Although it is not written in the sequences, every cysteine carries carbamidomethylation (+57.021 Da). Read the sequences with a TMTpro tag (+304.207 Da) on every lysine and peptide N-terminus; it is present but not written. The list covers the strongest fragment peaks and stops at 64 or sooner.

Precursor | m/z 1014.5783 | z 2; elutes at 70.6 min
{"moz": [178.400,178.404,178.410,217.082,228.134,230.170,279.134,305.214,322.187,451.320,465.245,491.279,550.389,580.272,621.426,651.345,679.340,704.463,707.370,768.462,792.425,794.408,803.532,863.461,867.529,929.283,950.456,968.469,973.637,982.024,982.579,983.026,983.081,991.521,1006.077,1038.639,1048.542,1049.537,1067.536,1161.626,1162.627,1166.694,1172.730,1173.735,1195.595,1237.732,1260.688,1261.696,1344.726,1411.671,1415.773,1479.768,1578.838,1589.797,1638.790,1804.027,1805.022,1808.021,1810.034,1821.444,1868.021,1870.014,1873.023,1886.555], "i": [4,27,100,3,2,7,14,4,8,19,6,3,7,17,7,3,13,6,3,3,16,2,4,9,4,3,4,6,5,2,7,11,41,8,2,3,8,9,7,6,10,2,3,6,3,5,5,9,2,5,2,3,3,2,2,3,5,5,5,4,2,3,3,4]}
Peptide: CDVIAQGIVM[Oxidation]AVK [99%]
Mods: oxidation on M10
Molecular formula: C76[13C]14H156N18[15N]4O25S2
Theoretical neutral mass: 2027.1404 Da
Error: +0.8 ppm
Intensity explained: 33%
Source protein: Succinate--CoA ligase [ADP-forming] subunit beta, mitochondrial (SUCLA2, Q9P2R7)
Protein's organism: Homo sapiens
Order not shown by the fragments: none
Matched peaks: 305.214 (intact tag); 451.320 (y1); 465.245 (b1); 550.389 (y2); 580.272 (b2); 621.426 (y3); 651.345 (a3); 679.340 (b3); 704.463 (y4-CH4SO); 768.462 (y4); 792.425 (b4); 803.532 (y5-CH4SO); 863.461 (b5); 867.529 (y5); 973.637 (y7-CH4SO); 982.579 (precursor-CH4SO 2+); 991.521 (b6); 1048.542 (b7); 1049.537 (b7 M+1); 1161.626 (b8); 1172.730 (y9-CH4SO); 1260.688 (b9)

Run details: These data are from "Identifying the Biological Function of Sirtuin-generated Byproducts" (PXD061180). Organism: Homo sapiens. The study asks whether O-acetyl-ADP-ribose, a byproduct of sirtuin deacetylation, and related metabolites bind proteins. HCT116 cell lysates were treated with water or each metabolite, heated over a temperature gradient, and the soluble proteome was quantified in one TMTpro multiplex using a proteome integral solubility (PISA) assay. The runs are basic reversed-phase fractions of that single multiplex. Conditions of this sample: strain: HCT116; material: cell lysate; extract: soluble fraction after 48-58 °C heat gradient; multiplexed treatments: water control, O-acetyl-ADP-ribose, ADP-ribose, nicotinamide, NAD, AMP (1 mM each). Proteins were cut into peptides with trypsin. The mass spectrometer used was Orbitrap Fusion Lumos, with HCD as the fragmentation method.